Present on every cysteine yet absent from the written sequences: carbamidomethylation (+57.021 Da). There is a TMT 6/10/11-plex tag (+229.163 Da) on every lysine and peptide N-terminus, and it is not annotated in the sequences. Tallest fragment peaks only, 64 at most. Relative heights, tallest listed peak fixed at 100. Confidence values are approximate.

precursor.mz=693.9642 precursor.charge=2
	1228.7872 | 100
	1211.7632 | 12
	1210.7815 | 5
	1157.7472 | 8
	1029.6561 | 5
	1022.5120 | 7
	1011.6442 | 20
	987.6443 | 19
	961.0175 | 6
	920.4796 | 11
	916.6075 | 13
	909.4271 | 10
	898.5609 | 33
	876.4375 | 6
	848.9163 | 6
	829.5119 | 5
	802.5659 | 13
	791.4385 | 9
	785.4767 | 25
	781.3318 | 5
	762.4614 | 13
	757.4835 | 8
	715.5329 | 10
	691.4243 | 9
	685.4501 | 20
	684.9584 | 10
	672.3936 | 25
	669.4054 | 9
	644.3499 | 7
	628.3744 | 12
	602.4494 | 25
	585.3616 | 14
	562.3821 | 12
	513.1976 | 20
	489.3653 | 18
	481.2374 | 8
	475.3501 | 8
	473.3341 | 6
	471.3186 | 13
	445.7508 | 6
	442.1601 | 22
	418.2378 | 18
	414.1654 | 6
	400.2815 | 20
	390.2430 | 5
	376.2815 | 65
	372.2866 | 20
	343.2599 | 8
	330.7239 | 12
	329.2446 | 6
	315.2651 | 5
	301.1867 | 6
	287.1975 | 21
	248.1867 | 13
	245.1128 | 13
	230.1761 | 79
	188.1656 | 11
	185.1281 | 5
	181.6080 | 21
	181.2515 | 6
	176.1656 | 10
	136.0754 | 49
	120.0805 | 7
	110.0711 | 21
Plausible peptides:
- GIANSILIK (99%)
Mass error: +9.1 ppm
Bond coverage: 8 of 8
Source protein: Enolase (eno, P0A6Q1)
Position in protein: 334-342
Organism: Escherichia coli
Order not shown by the fragments: none
Peak identities:
- y1, 376.2815
- b7, 898.5609
- b6, 785.4767
- y3, 602.4494
- b5, 672.3936
- b1, 287.1975
- b8, 1011.6442
- a2, 372.2866
- b2, 400.2815
- p-NH3^2, 685.4501
- y7, 987.6443
- y2, 489.3653
- b4, 585.3616
- y5, 802.5659
- b3, 471.3186
- y6, 916.6075
- p-H2O^2, 684.9584
- y4, 715.5329
- a6, 757.4835

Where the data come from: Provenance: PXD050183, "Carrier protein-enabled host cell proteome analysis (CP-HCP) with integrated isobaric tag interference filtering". Derived from Escherichia coli. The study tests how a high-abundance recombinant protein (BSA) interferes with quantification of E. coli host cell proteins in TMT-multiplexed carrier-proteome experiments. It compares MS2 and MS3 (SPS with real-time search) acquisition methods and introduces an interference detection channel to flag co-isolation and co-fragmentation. Sample conditions: strain: DH5-alpha; material: cell lysate digest; medium: LB broth. Proteins were cut into peptides with trypsin. Measured on Orbitrap Fusion (HCD).